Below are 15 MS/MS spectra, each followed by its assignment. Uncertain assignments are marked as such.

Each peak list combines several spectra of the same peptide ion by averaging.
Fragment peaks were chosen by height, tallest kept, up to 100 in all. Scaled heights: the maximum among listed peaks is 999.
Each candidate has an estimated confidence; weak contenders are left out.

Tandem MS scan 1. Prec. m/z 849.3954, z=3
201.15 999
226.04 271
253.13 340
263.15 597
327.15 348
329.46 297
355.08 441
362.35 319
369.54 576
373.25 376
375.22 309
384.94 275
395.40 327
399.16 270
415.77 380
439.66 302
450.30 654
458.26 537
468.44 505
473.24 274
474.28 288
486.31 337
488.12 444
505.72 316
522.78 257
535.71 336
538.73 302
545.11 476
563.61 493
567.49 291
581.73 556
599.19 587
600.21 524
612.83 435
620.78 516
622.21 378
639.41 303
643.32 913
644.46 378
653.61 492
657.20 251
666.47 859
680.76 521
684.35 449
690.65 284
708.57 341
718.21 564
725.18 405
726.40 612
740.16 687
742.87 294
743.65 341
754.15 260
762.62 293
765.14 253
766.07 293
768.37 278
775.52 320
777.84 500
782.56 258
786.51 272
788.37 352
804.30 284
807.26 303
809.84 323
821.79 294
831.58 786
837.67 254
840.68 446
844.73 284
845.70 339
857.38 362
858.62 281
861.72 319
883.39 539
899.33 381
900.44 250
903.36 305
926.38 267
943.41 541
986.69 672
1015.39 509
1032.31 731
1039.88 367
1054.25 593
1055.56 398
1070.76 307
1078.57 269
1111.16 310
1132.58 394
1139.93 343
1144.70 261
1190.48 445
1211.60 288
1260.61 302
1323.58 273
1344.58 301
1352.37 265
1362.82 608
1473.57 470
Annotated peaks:
m/z 201.15: b2
m/z 263.15: y2
m/z 373.25: b4
m/z 486.31: b5
m/z 488.12: y4
m/z 599.19: b6
m/z 708.57: b13(2+)
m/z 740.16: y6
m/z 903.36: y7
m/z 926.38: b9-NH3
m/z 943.41: b9
m/z 1032.31: y8
m/z 1078.57: b19(2+) or y18-H2O(2+)
Candidates: {"TVATLIENTLQAC(+57.02)VEYHDPQDE": 0.99}
Bonds covered: 11 of 21
Source protein: Bifunctional protein FolD (folD, P24186)
Species: Escherichia coli
Residues the ladder does not order: T1-V2, A3-T4, E7-T9, L10-C13, H17-D18, P19-Q20, D21-E22

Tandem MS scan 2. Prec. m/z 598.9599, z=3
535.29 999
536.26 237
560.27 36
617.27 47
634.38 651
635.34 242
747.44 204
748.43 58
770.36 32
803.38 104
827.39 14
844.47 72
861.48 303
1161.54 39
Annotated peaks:
m/z 535.29: y5
m/z 536.26: y5 13C
m/z 560.27: b6-H2O
m/z 634.38: y6
m/z 747.44: y7
m/z 748.43: y7 13C
m/z 803.38: b9-H2O
m/z 844.47: y8-NH3
m/z 861.48: y8
m/z 1161.54: b12
Candidates: {"SSSQGMGSVLNLVSTDGR": 0.90}
Bonds covered: 4 of 17
Source protein: Tol-Pal system protein TolB (tolB, P0A855)
Species: Escherichia coli
Residues the ladder does not order: S1-L10, S14-R18

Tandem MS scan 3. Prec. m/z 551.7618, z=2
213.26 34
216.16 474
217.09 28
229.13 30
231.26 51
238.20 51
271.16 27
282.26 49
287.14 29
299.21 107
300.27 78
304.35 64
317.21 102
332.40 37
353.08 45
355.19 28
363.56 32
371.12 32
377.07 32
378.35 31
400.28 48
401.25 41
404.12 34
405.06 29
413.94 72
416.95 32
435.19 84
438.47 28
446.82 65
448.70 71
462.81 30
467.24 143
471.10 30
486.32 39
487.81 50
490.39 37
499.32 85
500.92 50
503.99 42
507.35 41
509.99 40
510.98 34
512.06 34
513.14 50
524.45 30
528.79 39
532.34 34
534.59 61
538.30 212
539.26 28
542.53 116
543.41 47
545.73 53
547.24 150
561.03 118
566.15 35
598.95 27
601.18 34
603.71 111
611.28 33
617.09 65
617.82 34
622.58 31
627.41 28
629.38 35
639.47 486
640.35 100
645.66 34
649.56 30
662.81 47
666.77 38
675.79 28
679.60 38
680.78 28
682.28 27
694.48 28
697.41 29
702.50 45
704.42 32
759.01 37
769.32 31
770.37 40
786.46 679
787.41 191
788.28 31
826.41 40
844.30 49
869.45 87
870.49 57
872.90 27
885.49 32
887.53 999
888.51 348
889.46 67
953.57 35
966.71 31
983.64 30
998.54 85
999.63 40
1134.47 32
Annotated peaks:
m/z 216.16: b2
m/z 299.21: b3-H2O
m/z 304.35: y2
m/z 317.21: b3
m/z 435.19: y7-H2O(2+)
m/z 467.24: y3
m/z 499.32: y8-H2O(2+)
m/z 538.30: y4
m/z 539.26: y4 13C
m/z 547.24: b5-H2O
m/z 639.47: y5
m/z 640.35: y5 13C
m/z 786.46: y6
m/z 787.41: y6 13C
m/z 869.45: y7-H2O
m/z 887.53: y7
m/z 888.51: y7 13C
m/z 998.54: y8-NH3
m/z 999.63: y8-NH3 13C
Candidates: {"SQTFTAYER": 0.99}
Bonds covered: 6 of 8
Source protein: Uncharacterized protein YciW (yciW, P76035)
Species: Escherichia coli
Residues the ladder does not order: S1-Q2, E8-R9

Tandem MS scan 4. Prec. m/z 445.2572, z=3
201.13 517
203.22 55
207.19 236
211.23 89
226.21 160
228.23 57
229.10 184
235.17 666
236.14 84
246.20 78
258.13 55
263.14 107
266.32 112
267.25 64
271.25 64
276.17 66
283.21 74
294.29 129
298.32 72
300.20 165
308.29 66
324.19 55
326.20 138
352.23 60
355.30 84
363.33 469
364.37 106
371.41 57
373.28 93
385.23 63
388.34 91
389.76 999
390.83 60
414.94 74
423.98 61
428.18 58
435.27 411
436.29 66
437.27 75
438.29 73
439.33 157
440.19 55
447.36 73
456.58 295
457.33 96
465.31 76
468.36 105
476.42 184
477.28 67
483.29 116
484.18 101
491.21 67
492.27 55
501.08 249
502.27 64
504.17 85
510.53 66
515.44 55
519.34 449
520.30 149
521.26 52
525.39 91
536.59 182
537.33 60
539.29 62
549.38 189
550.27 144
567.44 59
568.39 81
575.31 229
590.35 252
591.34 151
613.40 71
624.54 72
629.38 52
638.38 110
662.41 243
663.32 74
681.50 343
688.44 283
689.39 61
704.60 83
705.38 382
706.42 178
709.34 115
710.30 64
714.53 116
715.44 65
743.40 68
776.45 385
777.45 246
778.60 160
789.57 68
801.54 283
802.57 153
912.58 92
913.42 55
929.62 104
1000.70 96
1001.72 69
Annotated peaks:
m/z 235.17: a2
m/z 263.14: b2
m/z 266.32: y2
m/z 363.33: y3
m/z 364.37: y3 13C
m/z 439.33: p-H2O(3+)
m/z 465.31: y8(2+)
m/z 476.42: y4
m/z 477.28: y4 13C
m/z 501.08: y9(2+)
m/z 536.59: y10(2+)
m/z 613.40: y5
m/z 714.53: y6
m/z 715.44: y6 13C
m/z 801.54: y7
m/z 802.57: y7 13C
m/z 929.62: y8
m/z 1000.70: y9
m/z 1001.72: y9 13C
Candidates: {"VYAAQSTHLPL(+6.02)K": 0.99}
Bonds covered: 9 of 11
Source protein: Protein translocase subunit SecY (secY, P0AGA2)
Species: Escherichia coli
Residues the ladder does not order: V1-Y2, L11-K12

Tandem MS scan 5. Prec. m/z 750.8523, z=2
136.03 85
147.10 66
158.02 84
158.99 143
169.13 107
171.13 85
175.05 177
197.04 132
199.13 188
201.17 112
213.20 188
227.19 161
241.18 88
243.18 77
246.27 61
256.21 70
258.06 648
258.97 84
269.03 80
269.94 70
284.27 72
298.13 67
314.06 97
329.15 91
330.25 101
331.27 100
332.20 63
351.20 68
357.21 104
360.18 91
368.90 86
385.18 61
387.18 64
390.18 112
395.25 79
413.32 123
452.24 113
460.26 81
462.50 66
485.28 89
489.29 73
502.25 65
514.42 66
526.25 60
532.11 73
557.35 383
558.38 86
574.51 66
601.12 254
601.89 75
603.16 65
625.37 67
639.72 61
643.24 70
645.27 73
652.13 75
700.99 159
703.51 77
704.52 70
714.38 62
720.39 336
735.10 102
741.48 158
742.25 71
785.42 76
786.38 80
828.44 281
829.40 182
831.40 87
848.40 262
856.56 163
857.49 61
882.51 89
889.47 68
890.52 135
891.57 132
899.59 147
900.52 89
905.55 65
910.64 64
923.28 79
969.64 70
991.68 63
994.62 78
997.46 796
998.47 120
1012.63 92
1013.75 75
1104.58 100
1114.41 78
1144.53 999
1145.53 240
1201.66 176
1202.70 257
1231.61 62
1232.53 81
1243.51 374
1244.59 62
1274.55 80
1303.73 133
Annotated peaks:
m/z 136.03: imm. Y
m/z 158.02: y1-NH3
m/z 158.99: b2
m/z 175.05: y1
m/z 256.21: y2-H2O
m/z 258.06: b3
m/z 314.06: y3-NH3
m/z 329.15: a4
m/z 357.21: b4
m/z 460.26: y4
m/z 557.35: y5
m/z 558.38: y5 13C
m/z 720.39: y6
m/z 831.40: y7-NH3
m/z 848.40: y7
m/z 997.46: y8
m/z 998.47: y8 13C
m/z 1144.53: y9
m/z 1145.53: y9 13C
m/z 1243.51: y10
m/z 1244.59: y10 13C
Candidates: {"TGVVFC(+45.99)QYPEGVR": 0.99}
Bonds covered: 9 of 12
Source protein: PTS system mannitol-specific EIICBA component (mtlA, P00550)
Species: Escherichia coli
Residues the ladder does not order: T1-G2, E10-V12

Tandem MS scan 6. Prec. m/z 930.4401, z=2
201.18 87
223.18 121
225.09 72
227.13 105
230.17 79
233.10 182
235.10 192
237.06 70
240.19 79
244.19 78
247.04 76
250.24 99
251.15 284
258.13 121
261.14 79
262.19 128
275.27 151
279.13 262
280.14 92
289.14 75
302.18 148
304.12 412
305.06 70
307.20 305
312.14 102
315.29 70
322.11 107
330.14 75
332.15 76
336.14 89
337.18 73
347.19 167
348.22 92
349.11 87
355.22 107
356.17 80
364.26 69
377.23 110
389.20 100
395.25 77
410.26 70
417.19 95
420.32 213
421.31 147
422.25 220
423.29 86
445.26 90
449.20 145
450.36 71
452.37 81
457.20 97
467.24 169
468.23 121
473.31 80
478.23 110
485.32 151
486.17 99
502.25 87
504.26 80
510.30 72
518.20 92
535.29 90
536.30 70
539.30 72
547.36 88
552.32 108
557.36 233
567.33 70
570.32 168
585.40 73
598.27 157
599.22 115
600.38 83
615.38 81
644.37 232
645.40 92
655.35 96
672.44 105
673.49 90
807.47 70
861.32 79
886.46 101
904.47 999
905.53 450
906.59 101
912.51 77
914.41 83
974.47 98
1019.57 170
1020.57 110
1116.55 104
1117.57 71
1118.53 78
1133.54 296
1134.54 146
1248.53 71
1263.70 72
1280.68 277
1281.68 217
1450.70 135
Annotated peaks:
m/z 227.13: y2-NH3
m/z 244.19: y2
m/z 251.15: a2
m/z 261.14: b2-H2O
m/z 279.13: b2
m/z 410.26: b3
m/z 420.32: y4
m/z 449.20: b4-H2O
m/z 467.24: b4
m/z 510.30: y9(2+)
m/z 539.30: y5-H2O
m/z 552.32: a5
m/z 557.36: y5
m/z 567.33: y10(2+)
m/z 644.37: y6
m/z 645.40: y6 13C
m/z 807.47: y7
m/z 904.47: y8
m/z 905.53: y8 13C
m/z 1019.57: y9
m/z 1020.57: y9 13C
m/z 1116.55: y10-NH3
m/z 1117.57: y10-NH3 13C
m/z 1133.54: y10
m/z 1134.54: y10 13C
m/z 1263.70: y11-NH3
m/z 1280.68: y11
m/z 1281.68: y11 13C
m/z 1450.70: y13
Candidates: {"YDMGLFNDPYSHL(+6.02)GPK": 0.99}
Bonds covered: 12 of 15
Source protein: Periplasmic beta-glucosidase (bglX, P33363)
Species: Escherichia coli
Residues the ladder does not order: Y1-D2, L13-G14, P15-K16

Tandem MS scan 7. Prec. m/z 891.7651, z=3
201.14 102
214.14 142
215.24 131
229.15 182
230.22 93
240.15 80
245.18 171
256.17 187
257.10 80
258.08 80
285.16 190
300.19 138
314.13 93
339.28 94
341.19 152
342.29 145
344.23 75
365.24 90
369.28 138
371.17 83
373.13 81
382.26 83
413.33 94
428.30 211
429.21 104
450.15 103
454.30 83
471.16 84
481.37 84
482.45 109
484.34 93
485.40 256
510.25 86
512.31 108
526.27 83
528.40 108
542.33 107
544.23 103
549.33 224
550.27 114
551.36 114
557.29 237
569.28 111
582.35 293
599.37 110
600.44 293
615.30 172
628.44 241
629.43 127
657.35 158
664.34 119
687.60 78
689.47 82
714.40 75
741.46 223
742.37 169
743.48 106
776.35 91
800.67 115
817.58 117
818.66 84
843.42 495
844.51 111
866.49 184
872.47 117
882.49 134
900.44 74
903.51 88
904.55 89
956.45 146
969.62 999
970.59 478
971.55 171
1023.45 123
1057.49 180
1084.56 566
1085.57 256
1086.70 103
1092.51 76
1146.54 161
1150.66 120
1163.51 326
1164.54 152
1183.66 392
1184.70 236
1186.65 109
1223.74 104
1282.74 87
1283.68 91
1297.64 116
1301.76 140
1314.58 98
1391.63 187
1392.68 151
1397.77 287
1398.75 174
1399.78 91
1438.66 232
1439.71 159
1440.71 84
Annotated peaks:
m/z 365.24: a3
m/z 450.15: b4
m/z 549.33: b5
m/z 551.36: y4
m/z 664.34: b6
m/z 687.60: b13-H2O(2+)
m/z 741.46: y6
m/z 776.35: b7-NH3
m/z 872.47: y7
m/z 969.62: y8
m/z 970.59: y8 13C
m/z 1084.56: y9
m/z 1085.57: y9 13C
m/z 1092.51: b10
m/z 1146.54: b11-NH3
m/z 1163.51: b11
m/z 1164.54: b11 13C
m/z 1183.66: y10
m/z 1184.70: y10 13C
m/z 1282.74: y11
m/z 1391.63: b13
m/z 1392.68: b13 13C
m/z 1397.77: y12
m/z 1398.75: y12 13C
Candidates: {"YTQGVDEQGNAIDVVDPML(+6.02)AEFQK": 0.99}
Bonds covered: 13 of 23
Source protein: D-mannonate oxidoreductase (uxuB, P39160)
Species: Escherichia coli
Residues the ladder does not order: Y1-G4, E7-N10, L19-A20, E21-K24

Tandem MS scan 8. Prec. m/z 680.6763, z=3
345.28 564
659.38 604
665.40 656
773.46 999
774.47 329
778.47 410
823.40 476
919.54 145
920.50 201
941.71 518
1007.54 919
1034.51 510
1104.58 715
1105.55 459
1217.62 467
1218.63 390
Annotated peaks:
m/z 345.28: y3
m/z 659.38: y6
m/z 773.46: y7
m/z 774.47: y7 13C
m/z 823.40: b8
m/z 919.54: y8-NH3 or b9-NH3
m/z 941.71: y17(2+)
m/z 1007.54: b10
m/z 1104.58: y10 or b11
m/z 1217.62: y11
m/z 1218.63: y11 13C
Candidates: {"SAN(+0.98)GELHLIAPYNQADAVR": 0.70, "SANGELHLIAPYN(+0.98)QADAVR": 0.20}
Source protein: tRNA (adenine(37)-N6)-methyltransferase (trmO, P28634)
Species: Escherichia coli

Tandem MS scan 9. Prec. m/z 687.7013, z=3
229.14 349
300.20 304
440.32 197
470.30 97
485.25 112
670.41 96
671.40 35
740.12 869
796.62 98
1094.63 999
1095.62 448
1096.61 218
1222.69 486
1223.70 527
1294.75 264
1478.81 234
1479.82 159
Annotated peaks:
m/z 470.30: b5
m/z 740.12: y14(2+)
m/z 796.62: y15(2+)
m/z 1094.63: y9
m/z 1095.62: y9 13C
m/z 1222.69: y11
m/z 1478.81: y14
m/z 1479.82: y14 13C
Candidates: {"VAIDAINAAGAPHC(+57.02)FL(+6.02)SVTK": 0.60}

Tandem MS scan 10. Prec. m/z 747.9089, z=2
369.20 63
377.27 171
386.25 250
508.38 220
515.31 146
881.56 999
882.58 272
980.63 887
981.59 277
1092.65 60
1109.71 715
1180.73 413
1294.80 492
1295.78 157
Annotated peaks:
m/z 369.20: b4-NH3
m/z 377.27: y3-H2O
m/z 386.25: b4
m/z 508.38: y4
m/z 515.31: b5
m/z 881.56: y8
m/z 882.58: y8 13C
m/z 980.63: y9
m/z 981.59: y9 13C
m/z 1092.65: y10-NH3
m/z 1109.71: y10
m/z 1180.73: y11
m/z 1294.80: y12
m/z 1295.78: y12 13C
Candidates: {"SINAEVTNSAIEL(+6.02)K": 0.90}
Bonds covered: 6 of 13
Source protein: Endoribonuclease YicC (yicC, P23839)
Species: Escherichia coli
Residues the ladder does not order: S1-I2, T7-A10, I11-K14

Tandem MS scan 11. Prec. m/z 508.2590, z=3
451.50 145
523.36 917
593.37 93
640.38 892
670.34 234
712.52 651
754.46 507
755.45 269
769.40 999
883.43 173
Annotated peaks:
m/z 523.36: y5
m/z 640.38: b6
m/z 712.52: y13(2+)
m/z 754.46: y7
m/z 755.45: y7 13C
m/z 769.40: b7
m/z 883.43: y8
Candidates: {"VDRPTAEC(+57.02)AAAL(+6.02)DK": 0.90}
Bonds covered: 4 of 13
Source protein: Uncharacterized lipoprotein YedD (yedD, P31063)
Species: Escherichia coli
Residues the ladder does not order: D2-A6, C8-A9, A10-K14

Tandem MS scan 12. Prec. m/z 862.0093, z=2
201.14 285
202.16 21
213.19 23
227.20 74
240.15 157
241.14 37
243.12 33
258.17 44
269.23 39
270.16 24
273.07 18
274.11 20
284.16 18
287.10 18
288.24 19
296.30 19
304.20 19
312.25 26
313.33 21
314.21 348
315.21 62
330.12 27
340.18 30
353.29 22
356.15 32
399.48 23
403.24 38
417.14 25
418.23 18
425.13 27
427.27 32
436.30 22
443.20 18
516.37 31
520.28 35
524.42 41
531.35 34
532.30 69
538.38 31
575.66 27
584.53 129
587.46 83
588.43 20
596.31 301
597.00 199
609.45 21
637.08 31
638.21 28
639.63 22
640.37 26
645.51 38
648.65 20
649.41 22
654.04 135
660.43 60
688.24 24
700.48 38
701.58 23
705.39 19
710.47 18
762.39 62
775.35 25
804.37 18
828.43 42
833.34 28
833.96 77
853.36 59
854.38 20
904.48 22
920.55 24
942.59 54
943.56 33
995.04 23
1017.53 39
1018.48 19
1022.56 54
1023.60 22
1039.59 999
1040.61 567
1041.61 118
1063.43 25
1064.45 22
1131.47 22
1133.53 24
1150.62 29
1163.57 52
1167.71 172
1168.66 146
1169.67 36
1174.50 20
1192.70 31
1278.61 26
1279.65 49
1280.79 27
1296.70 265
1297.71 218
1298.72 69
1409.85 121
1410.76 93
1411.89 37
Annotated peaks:
m/z 201.14: b2
m/z 287.10: y2-NH3
m/z 304.20: y2
m/z 314.21: b3
m/z 403.24: y3
m/z 427.27: b4
m/z 516.37: y4
m/z 520.28: y9(2+)
m/z 538.38: b5-H2O
m/z 584.53: y10(2+)
m/z 587.46: y5
m/z 588.43: y5 13C
m/z 700.48: y6
m/z 701.58: y6 13C
m/z 828.43: y7
m/z 942.59: y8
m/z 943.56: y8 13C
m/z 1022.56: y9-NH3
m/z 1023.60: b9
m/z 1039.59: y9
m/z 1040.61: y9 13C
m/z 1167.71: y10
m/z 1168.66: y10 13C
m/z 1296.70: y11
m/z 1297.71: y11 13C
m/z 1409.85: y12
m/z 1410.76: y12 13C
Candidates: {"SILIEKPNQLAIVER": 0.99}
Bonds covered: 12 of 14
Source protein: Starvation-sensing protein RspB (rspB, P38105)
Species: Escherichia coli
Residues the ladder does not order: S1-I2, E14-R15

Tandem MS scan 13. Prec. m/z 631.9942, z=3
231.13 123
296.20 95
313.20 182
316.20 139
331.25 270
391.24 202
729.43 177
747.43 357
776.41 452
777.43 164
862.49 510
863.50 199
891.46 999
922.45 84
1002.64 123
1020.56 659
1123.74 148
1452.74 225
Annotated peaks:
m/z 231.13: y2-NH3
m/z 296.20: b3-H2O
m/z 729.43: y7-H2O
m/z 747.43: y7
m/z 862.49: y8
m/z 863.50: y8 13C
m/z 1002.64: y10-H2O
m/z 1020.56: y10
m/z 1452.74: y14
Candidates: {"VLTQTMVTSADEGGL(+6.02)HTK": 0.60}

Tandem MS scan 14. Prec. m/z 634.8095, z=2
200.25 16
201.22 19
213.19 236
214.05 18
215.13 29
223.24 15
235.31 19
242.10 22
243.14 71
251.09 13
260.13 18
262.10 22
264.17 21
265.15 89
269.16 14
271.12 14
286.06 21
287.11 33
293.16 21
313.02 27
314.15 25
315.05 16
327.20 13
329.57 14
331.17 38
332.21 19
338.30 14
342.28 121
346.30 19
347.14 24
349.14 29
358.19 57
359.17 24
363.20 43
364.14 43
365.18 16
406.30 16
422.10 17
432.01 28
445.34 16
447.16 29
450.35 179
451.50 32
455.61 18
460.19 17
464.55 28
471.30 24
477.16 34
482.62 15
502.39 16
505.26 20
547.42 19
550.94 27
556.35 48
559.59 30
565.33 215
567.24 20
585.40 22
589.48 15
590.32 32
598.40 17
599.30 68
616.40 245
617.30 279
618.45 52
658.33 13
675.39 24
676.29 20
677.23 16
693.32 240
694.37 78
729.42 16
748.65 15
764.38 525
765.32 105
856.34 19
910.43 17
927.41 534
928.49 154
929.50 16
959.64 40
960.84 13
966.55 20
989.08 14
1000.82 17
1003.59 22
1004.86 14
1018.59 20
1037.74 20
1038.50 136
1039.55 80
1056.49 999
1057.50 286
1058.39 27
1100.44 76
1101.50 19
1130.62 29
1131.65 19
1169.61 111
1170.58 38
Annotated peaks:
m/z 213.19: b2
m/z 262.10: y2
m/z 331.17: y3-H2O
m/z 342.28: b3
m/z 349.14: y3
m/z 450.35: y4
m/z 451.50: y4 13C
m/z 565.33: y5
m/z 585.40: y10(2+)
m/z 675.39: y6-H2O
m/z 693.32: y6
m/z 694.37: y6 13C
m/z 764.38: y7
m/z 765.32: y7 13C
m/z 927.41: y8
m/z 928.49: y8 13C
m/z 1038.50: y9-H2O
m/z 1056.49: y9
m/z 1057.50: y9 13C
m/z 1169.61: y10
m/z 1170.58: y10 13C
Candidates: {"VIEYAQDTSSR": 0.99}
Bonds covered: 9 of 10
Source protein: Phage T7 exclusion protein (pifA, P96329)
Species: Escherichia coli
Residues the ladder does not order: S10-R11

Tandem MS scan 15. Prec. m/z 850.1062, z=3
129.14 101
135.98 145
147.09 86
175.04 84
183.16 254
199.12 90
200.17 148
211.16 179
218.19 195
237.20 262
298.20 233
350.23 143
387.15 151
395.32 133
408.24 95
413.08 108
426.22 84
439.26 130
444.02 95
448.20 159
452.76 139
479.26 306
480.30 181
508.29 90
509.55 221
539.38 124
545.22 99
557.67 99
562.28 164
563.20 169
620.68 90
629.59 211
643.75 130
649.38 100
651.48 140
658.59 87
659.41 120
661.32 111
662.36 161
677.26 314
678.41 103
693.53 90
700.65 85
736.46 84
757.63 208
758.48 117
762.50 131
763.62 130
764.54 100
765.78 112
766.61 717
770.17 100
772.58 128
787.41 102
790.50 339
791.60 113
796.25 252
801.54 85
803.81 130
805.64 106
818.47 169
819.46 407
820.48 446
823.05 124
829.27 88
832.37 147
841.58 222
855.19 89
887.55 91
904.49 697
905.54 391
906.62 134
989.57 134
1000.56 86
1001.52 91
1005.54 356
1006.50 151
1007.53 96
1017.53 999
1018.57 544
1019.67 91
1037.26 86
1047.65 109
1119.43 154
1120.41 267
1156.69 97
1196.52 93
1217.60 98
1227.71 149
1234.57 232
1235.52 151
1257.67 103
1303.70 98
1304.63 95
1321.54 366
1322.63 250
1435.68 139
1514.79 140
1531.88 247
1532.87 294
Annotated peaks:
m/z 129.14: y1-H2O
m/z 147.09: y1
m/z 200.17: y2-H2O
m/z 218.19: y2
m/z 237.20: b2
m/z 350.23: b3
m/z 448.20: y4
m/z 452.76: b8(2+)
m/z 479.26: b4
m/z 545.22: y5-NH3
m/z 562.28: y5
m/z 661.32: y12(2+)
m/z 677.26: b6
m/z 678.41: b6 13C
m/z 762.50: y7 or a7
m/z 766.61: y14(2+)
m/z 772.58: b14(2+)
m/z 790.50: b7
m/z 791.60: b7 13C
m/z 819.46: y8
m/z 823.05: y15(2+)
m/z 904.49: b8
m/z 905.54: b8 13C
m/z 989.57: a9
m/z 1000.56: b9-NH3
m/z 1005.54: y9
m/z 1006.50: y9 13C
m/z 1017.53: b9
m/z 1018.57: b9 13C
m/z 1120.41: y10
m/z 1156.69: y21(2+)
m/z 1227.71: b11
m/z 1234.57: y11
m/z 1235.52: y11 13C
m/z 1321.54: y12
m/z 1322.63: y12 13C
m/z 1531.88: y14
m/z 1532.87: y14 13C
Candidates: {"VHLEPTINLPLSNN(+0.98)WGSINTEAK": 0.65, "VHLEPTINLPLSN(+0.98)NWGSINTEAK": 0.25, "VHLEPTINLPLSNNWGSIN(+0.98)TEAK": 0.05}
Source protein: LPS-assembly protein LptD (lptD, P31554)
Species: Escherichia coli

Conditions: The sample originates from Escherichia coli. These are HCD spectra. Fragment masses are of low resolution, good to about 0.5 m/z.